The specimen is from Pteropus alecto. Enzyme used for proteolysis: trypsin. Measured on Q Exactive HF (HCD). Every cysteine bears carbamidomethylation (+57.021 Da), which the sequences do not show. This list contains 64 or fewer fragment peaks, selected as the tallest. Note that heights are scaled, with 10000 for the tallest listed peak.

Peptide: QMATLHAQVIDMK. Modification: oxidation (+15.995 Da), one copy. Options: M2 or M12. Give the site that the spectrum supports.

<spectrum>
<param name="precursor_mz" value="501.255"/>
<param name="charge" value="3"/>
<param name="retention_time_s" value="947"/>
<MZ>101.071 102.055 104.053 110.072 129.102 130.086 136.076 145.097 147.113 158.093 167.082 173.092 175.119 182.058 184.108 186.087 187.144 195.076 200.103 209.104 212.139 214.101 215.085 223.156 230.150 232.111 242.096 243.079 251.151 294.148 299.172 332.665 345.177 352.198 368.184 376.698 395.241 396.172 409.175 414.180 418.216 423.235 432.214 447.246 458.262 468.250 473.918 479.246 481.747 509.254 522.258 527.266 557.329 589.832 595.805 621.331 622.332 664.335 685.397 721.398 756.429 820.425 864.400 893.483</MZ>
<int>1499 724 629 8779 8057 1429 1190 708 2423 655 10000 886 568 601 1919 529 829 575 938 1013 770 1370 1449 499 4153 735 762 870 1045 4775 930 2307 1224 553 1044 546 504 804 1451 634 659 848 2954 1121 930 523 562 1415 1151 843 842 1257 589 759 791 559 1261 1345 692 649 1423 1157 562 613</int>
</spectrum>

The modification lies on M12, hence QMATLHAQVIDM[Oxidation]K. Ion evidence (y2 at 294.148, y3 at 409.175 and y8++ at 479.246) fits M12, not M2.

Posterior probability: 0.99
Ions assigned:
147.113 → y1
294.148 → y2
409.175 → y3
522.258 → y4
621.331 → y5
820.425 → y7
479.246 → y8++
129.102 → y1-H2O
130.086 → y1-NH3
230.150 → y2-CH4SO
345.177 → y3-CH4SO
458.262 → y4-CH4SO
557.329 → y5-CH4SO
756.429 → y7-CH4SO
893.483 → y8-CH4SO
447.246 → y8-CH4SO++
242.096 → b2-H2O
243.079 → b2-NH3
414.180 → b4-H2O
527.266 → b5-H2O
332.665 → b6-H2O++
368.184 → b7-H2O++
864.400 → b8-NH3
432.214 → b8-H2O++
481.747 → b9-H2O++
595.805 → b11-H2O++
101.071 → a1
232.111 → a2
145.097 → AT-CO internal
173.092 → AT internal
200.103 → AQ internal
209.104 → HA internal
223.156 → LH-CO internal
251.151 → LH internal
299.172 → AQV internal
352.198 → TLH internal
423.235 → ATLH internal
104.053 → immonium M
110.072 → immonium H